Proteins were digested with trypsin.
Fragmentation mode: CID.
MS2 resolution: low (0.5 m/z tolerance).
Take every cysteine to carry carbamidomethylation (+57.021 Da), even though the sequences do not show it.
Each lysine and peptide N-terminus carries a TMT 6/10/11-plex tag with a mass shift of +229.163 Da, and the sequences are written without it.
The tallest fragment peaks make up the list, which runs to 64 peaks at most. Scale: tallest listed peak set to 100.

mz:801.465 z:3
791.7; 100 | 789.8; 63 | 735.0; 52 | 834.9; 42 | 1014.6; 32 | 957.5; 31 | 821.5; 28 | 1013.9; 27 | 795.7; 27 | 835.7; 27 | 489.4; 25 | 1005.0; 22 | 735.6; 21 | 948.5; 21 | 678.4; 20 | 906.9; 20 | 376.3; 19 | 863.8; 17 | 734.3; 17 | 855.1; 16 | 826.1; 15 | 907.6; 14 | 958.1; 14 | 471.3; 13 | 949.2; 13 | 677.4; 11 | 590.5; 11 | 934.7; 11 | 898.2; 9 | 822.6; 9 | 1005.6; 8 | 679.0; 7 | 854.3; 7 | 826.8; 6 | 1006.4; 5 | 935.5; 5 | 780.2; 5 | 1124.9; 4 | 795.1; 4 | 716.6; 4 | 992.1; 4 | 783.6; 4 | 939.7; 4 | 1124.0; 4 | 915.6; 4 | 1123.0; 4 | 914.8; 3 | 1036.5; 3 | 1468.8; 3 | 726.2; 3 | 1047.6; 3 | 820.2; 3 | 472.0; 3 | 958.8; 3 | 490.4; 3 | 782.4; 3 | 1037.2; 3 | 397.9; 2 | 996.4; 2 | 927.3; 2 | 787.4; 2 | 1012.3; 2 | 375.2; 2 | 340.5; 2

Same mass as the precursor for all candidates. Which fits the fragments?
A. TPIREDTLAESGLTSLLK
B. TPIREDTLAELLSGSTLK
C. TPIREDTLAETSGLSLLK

TPIREDTLAELLSGSTLK, option B. Series b and y, matched ions: 9 for A, 20 for B and 9 for C.

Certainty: firm, 99%
Peak assignments: 376.3 -> y1+ | 471.3 -> b6++ or y2-H2O+ | 489.4 -> y2+ | 490.4 -> y2+ isotope | 590.5 -> y3+ | 677.4 -> y4+ | 678.4 -> b10++ | 716.6 -> y5-H2O+ | 734.3 -> y5+ | 735.0 -> b11++ | 782.4 -> b12-H2O++ | 791.7 -> b12++ | 795.7 -> prec-H2O+++ | 821.5 -> y6+ | 822.6 -> y6+ isotope | 826.1 -> b13-H2O++ | 834.9 -> b13++ | 863.8 -> b14++ | 898.2 -> b15-H2O++ | 906.9 -> b15++ | 934.7 -> y7+ | 935.5 -> y7+ isotope | 948.5 -> b16-H2O++ | 957.5 -> b16++ | 1013.9 -> b17++ | 1036.5 -> y17++ | 1047.6 -> y8+ | 1468.8 -> b11+